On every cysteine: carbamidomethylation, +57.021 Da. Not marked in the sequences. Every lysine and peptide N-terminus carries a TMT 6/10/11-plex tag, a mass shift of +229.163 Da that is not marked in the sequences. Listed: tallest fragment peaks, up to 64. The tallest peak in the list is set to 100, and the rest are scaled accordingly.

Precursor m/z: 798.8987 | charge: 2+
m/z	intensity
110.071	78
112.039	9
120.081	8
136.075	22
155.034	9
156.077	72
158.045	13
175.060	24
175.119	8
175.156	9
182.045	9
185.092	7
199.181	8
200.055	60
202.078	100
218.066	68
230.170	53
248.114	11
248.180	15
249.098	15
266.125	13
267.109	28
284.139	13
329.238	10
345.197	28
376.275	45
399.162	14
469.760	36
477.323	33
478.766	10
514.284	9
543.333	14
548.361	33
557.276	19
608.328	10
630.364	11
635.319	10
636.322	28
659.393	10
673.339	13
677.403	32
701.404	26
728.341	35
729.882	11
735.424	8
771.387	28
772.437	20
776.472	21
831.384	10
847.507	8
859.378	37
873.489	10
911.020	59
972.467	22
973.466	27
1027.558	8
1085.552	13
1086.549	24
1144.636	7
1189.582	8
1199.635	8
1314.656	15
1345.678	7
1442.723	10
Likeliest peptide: DPDGNMILIDQH
Posterior probability: 99%
Elemental formula: C65[13C]4H110N17[15N]O23S
Theoretical neutral mass: 1595.7816 Da
Precursor error: +0.8 ppm
Observed mass: 1595.783 Da
Termini: one end was not made by the enzyme
Residues whose order the peaks leave open: P2-D3, G4-N5
Assignments: immonium H at 110.071 | y1+ at 156.077 | whole tag at 230.170 | y2-H2O+ at 266.125 | y2-NH3+ at 267.109 | y2+ at 284.139 | b1+ at 345.197 | y3+ at 399.162 | b3+ at 557.276 | b5+ at 728.341 | a6+ at 831.384 | b6+ at 859.378 | b7+ at 972.467 | b7+ isotope at 973.466 | b8+ at 1085.552

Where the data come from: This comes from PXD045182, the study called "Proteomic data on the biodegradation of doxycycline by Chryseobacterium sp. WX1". organism=Chryseobacterium sp. P567. Sample details: strain: WX1; material: cells; time: 24 h; medium: doxycycline degradation medium. The protein sample was treated with trypsin for digestion. Precursors were fragmented using HCD; instrument: Orbitrap Exploris 480.